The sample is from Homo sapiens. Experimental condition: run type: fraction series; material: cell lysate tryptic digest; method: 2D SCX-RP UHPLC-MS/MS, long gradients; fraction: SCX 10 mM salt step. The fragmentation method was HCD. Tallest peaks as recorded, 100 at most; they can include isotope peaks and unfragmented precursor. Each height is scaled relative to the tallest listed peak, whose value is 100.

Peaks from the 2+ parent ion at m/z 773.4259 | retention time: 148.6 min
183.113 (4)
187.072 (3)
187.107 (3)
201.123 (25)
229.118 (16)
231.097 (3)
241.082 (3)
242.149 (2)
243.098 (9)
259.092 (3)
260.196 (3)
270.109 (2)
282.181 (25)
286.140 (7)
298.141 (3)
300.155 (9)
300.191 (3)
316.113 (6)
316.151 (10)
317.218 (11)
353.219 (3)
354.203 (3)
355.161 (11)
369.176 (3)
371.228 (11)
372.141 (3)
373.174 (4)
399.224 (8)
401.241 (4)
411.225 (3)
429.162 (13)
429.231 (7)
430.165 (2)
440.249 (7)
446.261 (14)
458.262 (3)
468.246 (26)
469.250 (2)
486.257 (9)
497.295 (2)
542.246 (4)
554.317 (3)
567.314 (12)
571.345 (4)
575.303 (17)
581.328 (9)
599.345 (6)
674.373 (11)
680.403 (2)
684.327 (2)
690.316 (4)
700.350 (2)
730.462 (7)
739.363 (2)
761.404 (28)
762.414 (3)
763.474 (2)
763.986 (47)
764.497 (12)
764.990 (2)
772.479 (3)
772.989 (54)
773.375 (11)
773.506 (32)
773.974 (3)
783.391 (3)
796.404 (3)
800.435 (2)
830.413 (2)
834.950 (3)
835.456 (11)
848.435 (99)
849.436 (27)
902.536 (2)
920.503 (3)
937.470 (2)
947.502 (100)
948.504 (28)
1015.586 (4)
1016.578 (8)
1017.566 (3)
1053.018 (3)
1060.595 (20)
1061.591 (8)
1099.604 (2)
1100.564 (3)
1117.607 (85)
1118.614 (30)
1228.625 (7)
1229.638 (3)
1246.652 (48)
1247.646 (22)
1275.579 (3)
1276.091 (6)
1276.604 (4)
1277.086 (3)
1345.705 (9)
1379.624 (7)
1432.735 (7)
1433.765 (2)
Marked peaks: 260.196 is y2, 317.218 is y3, 446.261 is y4, 575.303 is y5, 674.373 is y6, 761.404 is y7, 848.435 is y8, 947.502 is y9, 1060.595 is y10, 1117.607 is y11, 1246.652 is y12, 1345.705 is y13, 1432.735 is y14, 201.123 is b2, 300.191 is b3, 429.231 is b4, 486.257 is b5, 599.345 is b6, 1099.604 is y11-H2O, 183.113 is b2-H2O, 282.181 is b3-H2O, 411.225 is b4-H2O, 468.246 is b5-H2O, 581.328 is b6-H2O, 680.403 is b7-H2O, 401.241 is a4, 458.262 is a5, 571.345 is a6, 187.072 is int(EG), 187.107 is int(SV), 229.118 is int(VE), 231.097 is int(Q(deam)E-CO), 241.082 is int(Q(deam)E-H2O), 259.092 is int(Q(deam)E), 286.140 is int(VEG), 298.141 is int(SVE-H2O), 300.155 is int(EGL), 316.113 is int(Q(deam)EG), 316.151 is int(SVE), 373.174 is int(SVEG), 399.224 is int(VEGL), 469.250 is b5-H2O isotope, 762.414 is y7 isotope, 849.436 is y8 isotope, 948.504 is y9 isotope, 1061.591 is y10 isotope, 1118.614 is y11 isotope, 1247.646 is y12 isotope
Candidates, best first:
  LSVEGLVSSVQ(deam)EGIK (0.99)
Calculated mass: 1544.8298 Da | Error: +4.8 ppm | Explained intensity: 68% | Backbone bonds with an ion: 13 of 14 | Source protein: Amidophosphoribosyltransferase (PPAT, Q06203) | Organism: Homo sapiens | Neutral mass: 1544.837 Da | Order not shown by the fragments: I14-K15